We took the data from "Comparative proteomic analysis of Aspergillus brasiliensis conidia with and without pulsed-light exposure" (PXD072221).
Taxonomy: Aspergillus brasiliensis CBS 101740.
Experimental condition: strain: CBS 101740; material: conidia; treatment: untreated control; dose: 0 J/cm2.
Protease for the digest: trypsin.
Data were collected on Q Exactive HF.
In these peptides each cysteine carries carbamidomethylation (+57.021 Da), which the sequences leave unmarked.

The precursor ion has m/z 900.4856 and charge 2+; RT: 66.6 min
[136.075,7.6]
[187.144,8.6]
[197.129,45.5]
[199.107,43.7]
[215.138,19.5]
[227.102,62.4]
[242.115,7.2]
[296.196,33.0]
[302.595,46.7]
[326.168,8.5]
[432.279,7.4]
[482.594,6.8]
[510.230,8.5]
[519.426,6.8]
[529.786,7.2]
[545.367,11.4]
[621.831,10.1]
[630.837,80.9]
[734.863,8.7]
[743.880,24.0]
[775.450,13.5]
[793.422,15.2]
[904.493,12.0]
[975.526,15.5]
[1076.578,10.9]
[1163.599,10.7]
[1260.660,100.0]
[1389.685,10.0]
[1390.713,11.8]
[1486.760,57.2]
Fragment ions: 187.144 = a2, 197.129 = b2-H2O, 199.107 = internal PE-CO, 215.138 = b2, 227.102 = internal PE, 296.196 = b3-H2O, 326.168 = internal VPE, 432.279 = y4, 529.786 = y10-H2O 2+, 545.367 = y5, 621.831 = y12-H2O 2+, 630.837 = y12 2+, 743.880 = y14 2+, 775.450 = y7, 793.422 = y15 2+, 904.493 = y8, 975.526 = y9, 1076.578 = y10, 1163.599 = y11, 1260.660 = y12, 1389.685 = y13, 1486.760 = y14
Candidate peptides:
  LTVPEPSTAETELATLK (99%)
Chemical formula: C79H134N18O29 | Theoretical neutral mass: 1798.9564 Da | Precursor error: +0.1 ppm | Explained intensity: 85% | From protein: Eisosome protein 1 (ASPBRDRAFT_45014, A0A1L9UGF9) | Measured neutral mass: 1798.957 Da